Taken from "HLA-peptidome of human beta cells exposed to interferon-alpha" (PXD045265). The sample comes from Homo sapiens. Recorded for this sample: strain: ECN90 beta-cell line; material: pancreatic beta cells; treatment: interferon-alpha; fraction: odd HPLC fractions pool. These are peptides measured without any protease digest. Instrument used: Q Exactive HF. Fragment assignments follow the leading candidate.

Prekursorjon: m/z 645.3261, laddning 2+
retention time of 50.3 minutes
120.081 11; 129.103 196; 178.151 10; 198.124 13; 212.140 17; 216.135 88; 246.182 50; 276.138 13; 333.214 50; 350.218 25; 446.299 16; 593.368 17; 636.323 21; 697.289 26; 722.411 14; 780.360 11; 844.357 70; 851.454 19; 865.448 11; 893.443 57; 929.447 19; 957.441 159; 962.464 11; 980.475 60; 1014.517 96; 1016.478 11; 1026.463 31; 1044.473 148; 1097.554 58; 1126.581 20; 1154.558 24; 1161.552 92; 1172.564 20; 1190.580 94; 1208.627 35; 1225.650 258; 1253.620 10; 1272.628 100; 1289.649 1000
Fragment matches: 246.182 is y2 +KV, 333.214 is y3 +S, 446.299 is y4 +L, 593.368 is y5 +F, 722.411 is y6 +E, 851.454 is y7 +E, 1014.517 is y8 +Y, 1161.552 is y9 +M[Oxidation], 276.138 is b2 +KM[Oxidation], 697.289 is b5 +YEE, 844.357 is b6 +F, 957.441 is b7 +L, 1044.473 is b8 +S, 1172.564 is b9 +K, 1097.554 is y9-CH4SO, 212.140 is b2-CH4SO, 780.360 is b6-CH4SO, 893.443 is b7-CH4SO, 980.475 is b8-CH4SO, 1026.463 is b8-H2O, 1154.558 is b9-H2O, 929.447 is a7, 1016.478 is a8, 636.323 is parent-H2O(2+), 1289.649 is parent, 120.081 is imm(F)
Putative IDs:
* KM[Oxidation]YEEFLSKV | 0.99
Modifications: oxidation on M2
Chemical formula: C59H92N12O18S
Stretches of unproven order: none